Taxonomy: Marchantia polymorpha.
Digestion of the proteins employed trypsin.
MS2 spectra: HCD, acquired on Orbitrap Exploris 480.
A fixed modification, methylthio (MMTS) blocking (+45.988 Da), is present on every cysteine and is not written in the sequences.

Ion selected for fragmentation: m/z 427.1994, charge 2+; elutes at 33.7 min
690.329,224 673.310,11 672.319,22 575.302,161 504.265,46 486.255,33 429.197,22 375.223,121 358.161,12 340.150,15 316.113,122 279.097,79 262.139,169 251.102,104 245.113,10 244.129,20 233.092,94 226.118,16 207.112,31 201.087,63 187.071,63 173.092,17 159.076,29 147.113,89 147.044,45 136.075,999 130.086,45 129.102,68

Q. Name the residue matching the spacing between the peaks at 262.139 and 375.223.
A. The distance between the peaks is 113.084, which fits the residue mass of leucine or isoleucine (L/I), 113.084.

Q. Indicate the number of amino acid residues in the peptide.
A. Number of residues: 7.

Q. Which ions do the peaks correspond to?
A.
mz,ion
129.10,y1-H2O
130.09,y1-NH3
136.08,imm(Y)
147.11,y1
159.08,internal DA-CO
173.09,internal AE-CO
187.07,internal DA
201.09,internal AE
244.13,y2-H2O
245.11,y2-NH3
251.10,a2
262.14,y2
279.10,b2
316.11,internal DAE
340.15,internal ELD-H2O
358.16,internal ELD
375.22,y3
429.20,internal DAEL
486.26,y4-H2O
504.27,y4
575.30,y5
672.32,y6-H2O
690.33,y6

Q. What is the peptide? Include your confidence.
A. YDAELDK
Conf.: very strong, 99%